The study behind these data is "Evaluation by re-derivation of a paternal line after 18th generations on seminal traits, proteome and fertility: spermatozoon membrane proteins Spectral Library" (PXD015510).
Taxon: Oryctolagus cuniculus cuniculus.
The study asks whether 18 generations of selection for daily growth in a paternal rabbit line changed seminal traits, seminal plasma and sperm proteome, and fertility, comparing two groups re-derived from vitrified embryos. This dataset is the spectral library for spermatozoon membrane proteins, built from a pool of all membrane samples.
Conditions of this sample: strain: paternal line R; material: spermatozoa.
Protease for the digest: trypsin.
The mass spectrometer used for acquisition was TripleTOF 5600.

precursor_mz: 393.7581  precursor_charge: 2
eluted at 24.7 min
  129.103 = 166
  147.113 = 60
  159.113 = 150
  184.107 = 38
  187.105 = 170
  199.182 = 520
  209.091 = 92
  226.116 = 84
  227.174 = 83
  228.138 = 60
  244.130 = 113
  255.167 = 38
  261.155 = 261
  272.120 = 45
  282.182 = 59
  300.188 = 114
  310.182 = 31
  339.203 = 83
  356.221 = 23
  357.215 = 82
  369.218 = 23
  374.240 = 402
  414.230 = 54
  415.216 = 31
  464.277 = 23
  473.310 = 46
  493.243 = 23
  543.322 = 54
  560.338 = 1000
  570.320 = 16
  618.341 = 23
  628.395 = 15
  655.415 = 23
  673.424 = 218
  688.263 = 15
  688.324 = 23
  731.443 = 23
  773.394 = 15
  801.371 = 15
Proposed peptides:
* LLSVVQK	98%
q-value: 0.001
From protein: MAGUK p55 subfamily member 4 (MPP4, G1TYG9)
Observed mass: 785.502 Da
Peak identities: 147.113 y1; 374.240 y3; 473.310 y4; 560.338 y5; 673.424 y6; 227.174 b2; 129.103 y1-H2O; 357.215 y3-NH3; 543.322 y5-NH3; 655.415 y6-H2O; 199.182 a2; 159.113 internal SV-CO; 187.105 internal SV